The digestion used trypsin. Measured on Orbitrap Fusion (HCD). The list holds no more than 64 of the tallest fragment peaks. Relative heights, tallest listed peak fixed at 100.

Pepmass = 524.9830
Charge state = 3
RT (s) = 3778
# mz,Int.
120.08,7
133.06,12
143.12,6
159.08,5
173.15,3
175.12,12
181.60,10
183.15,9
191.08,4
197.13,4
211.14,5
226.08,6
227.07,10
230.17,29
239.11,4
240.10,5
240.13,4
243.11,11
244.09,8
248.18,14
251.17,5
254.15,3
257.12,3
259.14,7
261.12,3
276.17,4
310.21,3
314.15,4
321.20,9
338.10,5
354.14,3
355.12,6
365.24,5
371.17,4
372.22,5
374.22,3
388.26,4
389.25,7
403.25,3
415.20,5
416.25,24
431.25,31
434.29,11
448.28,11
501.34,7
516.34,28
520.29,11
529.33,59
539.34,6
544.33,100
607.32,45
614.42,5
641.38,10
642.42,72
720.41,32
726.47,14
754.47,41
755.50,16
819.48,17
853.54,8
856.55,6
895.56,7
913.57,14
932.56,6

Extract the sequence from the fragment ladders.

At charge 3+, a precursor m/z of 524.9830 gives a neutral mass of 1571.927 Da.

y series from the C-terminal end, starting value H2O + H+ (19.018):
y1 175.12: +156.10 = R
y2 276.17: +101.05 = T
y3 389.25: +113.08 = L/I
y4 520.29: +131.04 = M
y5 607.32: +87.03 = S
y6 720.41: +113.09 = L/I
y7 819.48: +99.07 = V
y8 932.56: +113.08 = L/I
Interval from the last y ion to the full peptide (MH+): 640.37 = a gap (residues unknown)

b ions read from the N-terminal end; the starting point is a proton (1.007):
b2 374.22: +373.21 = maybe G + S, after taking off the terminal +229.16; order not shown
b3 431.25: +57.03 = G
b4 544.33: +113.08 = L/I
b5 641.38: +97.05 = P
b6 754.47: +113.09 = L/I
b7 853.54: +99.07 = V

These steps get as far as (373.21 Da)GLPLVLSMLTR, leaving the gaps open. L is written for L/I.

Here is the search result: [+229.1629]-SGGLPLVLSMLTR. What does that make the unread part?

373.21: [+229.1629]-SG, 373.216 by calculation
Calculated mass 1571.927 Da; observed 1571.927 Da.

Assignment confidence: confident, 99%
Matched peaks:
ion	m/z
b4	544.33
y5	607.32
b6	754.47
y6	720.41
b3	431.25
cleaved tag	230.17
a4	516.34
y7	819.48
a6	726.47
y1	175.12
y4	520.29
b5	641.38
internal LP-CO	183.15
b7	853.54
y3	389.25
y2-NH3	259.14
y8	932.56
internal LP	211.14
y3-NH3	372.22
y2	276.17
b2	374.22
a3	403.25
internal PLV	310.21